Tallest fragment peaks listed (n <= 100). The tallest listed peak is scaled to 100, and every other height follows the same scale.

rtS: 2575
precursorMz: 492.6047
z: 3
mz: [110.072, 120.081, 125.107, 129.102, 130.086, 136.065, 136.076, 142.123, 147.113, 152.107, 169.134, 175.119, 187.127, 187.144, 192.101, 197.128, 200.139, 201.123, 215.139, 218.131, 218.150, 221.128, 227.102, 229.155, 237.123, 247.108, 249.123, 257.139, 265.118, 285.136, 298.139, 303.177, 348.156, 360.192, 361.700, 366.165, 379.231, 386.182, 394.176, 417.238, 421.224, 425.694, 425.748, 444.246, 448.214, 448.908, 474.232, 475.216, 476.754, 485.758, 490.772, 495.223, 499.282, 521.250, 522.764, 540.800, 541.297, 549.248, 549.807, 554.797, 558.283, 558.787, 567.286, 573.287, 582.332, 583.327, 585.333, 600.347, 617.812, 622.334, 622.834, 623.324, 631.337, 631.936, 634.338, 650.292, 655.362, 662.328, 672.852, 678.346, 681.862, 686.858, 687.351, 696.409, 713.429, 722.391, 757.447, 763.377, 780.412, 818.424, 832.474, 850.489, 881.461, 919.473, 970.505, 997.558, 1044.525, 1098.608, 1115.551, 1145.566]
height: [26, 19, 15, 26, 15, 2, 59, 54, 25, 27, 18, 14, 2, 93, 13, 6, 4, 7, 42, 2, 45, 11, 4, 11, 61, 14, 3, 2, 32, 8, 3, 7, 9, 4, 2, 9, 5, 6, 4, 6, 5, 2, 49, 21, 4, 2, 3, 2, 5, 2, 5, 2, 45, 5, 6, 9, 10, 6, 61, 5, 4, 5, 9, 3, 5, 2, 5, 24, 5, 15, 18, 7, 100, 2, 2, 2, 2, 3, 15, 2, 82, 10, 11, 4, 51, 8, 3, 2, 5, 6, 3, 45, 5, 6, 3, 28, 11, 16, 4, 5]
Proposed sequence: LTYTFHLRPEAK, 0.99
Molecular formula: C69H106N18O18
Explained intensity: 76%
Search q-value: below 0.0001
Observed mass: 1474.792 Da
Fragment ions: imm(H) 110.072, imm(F) 120.081, y1-H2O+ 129.102, y1-NH3+ 130.086, imm(Y) 136.076, y1+ 147.113, a2+ 187.144, b2-H2O+ 197.128, y2-H2O+ 200.139, y2-NH3+ 201.123, b2+ 215.139, y2+ 218.150, int TF-CO 221.128, int PE 227.102, int TY-CO 237.123, int TY-H2O 247.108, int TF 249.123, int FH-CO 257.139, int TY 265.118, int FH 285.136, int PEA 298.139, int TYT-H2O 348.156, b3-H2O+ 360.192, int TYT 366.165, int TFH 386.182, y7-NH3++ 417.238, y7++ 425.748, y4+ 444.246, y8-NH3++ 490.772, y8++ 499.282, y9-H2O++ 540.800, y9-NH3++ 541.297, int YTFH 549.248, y9++ 549.807, y5-H2O+ 582.332, y5+ 600.347, y10-H2O++ 622.334, y10-H2O++ M+1 622.834, y10++ 631.337, y11-H2O++ 672.852, y11++ 681.862, y6-NH3+ 696.409, y6+ 713.429, b6+ 763.377, y7-H2O+ 832.474, y7+ 850.489, y8+ 997.558, y9+ 1098.608

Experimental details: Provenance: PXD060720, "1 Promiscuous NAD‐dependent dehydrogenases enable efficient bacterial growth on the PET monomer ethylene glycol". The sample originates from Paracoccus denitrificans SD1. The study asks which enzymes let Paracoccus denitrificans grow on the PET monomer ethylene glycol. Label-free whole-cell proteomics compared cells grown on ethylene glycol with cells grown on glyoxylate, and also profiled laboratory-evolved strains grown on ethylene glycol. Sample conditions: material: cells. The protein sample was treated with trypsin for digestion. The fragmentation method was HCD, and the measurements were made on Orbitrap Exploris 480.